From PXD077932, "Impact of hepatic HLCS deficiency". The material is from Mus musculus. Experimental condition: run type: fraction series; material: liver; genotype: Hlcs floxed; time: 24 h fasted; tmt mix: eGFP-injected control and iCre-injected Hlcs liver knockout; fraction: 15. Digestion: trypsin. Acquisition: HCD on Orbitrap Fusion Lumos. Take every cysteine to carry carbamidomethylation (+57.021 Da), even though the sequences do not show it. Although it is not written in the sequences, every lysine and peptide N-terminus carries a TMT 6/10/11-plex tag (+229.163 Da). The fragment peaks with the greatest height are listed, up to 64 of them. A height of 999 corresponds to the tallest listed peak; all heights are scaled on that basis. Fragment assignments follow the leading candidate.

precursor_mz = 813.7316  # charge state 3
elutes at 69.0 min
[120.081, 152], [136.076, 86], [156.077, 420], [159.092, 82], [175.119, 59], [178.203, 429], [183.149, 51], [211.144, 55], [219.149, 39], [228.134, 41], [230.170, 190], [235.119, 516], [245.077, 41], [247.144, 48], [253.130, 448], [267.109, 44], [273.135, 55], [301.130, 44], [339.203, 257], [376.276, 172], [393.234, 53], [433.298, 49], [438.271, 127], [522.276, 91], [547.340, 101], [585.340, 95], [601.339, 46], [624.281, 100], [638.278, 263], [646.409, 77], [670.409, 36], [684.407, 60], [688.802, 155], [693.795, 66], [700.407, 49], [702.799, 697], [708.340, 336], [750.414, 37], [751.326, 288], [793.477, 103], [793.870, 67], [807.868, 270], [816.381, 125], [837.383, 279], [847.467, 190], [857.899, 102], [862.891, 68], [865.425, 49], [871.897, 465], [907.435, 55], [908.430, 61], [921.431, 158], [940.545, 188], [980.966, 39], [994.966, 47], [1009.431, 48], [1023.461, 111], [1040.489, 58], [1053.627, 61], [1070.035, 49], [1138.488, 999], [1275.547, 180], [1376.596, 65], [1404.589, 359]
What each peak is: 120.08: immonium F, 136.08: immonium Y, 156.08: y1, 159.09: immonium W, 183.15: PL-CO internal, 211.14: PL internal, 219.15: VF-CO internal, 228.13: QV internal, 230.17: whole tag, 235.12: y2-H2O, 245.08: DE internal, 247.14: VF internal, 253.13: y2, 267.11: HE internal, 339.20: PLQ internal, 393.23: b1, 438.27: PLQV internal, 522.28: b2, 585.34: PLQVF internal, 638.28: b8^2, 684.41: PLQVFV internal, 693.80: b9-H2O^2, 702.80: b9^2, 708.34: b4, 751.33: b10^2, 807.87: b11^2, 837.38: b5, 862.89: b12-H2O^2, 871.90: b12^2, 921.43: b13^2, 994.97: b14^2, 1023.46: b6, 1138.49: b7, 1275.55: b8, 1376.60: a9, 1404.59: b9
Possible sequences: {"YEADEWDHEPLQVFVVPH": "99%"}
Mods: only the fixed ones
Formula: C111[13C]4H160N25[15N]O33
Theoretical neutral mass: 2438.1746 Da
Matched intensity: 74%
Bonds covered: 15 of 17
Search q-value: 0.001
Species: Mus musculus
Observed mass: 2438.173 Da
Peptide ends: one end was not made by the enzyme
Order not fixed by the main ion series: A3-D4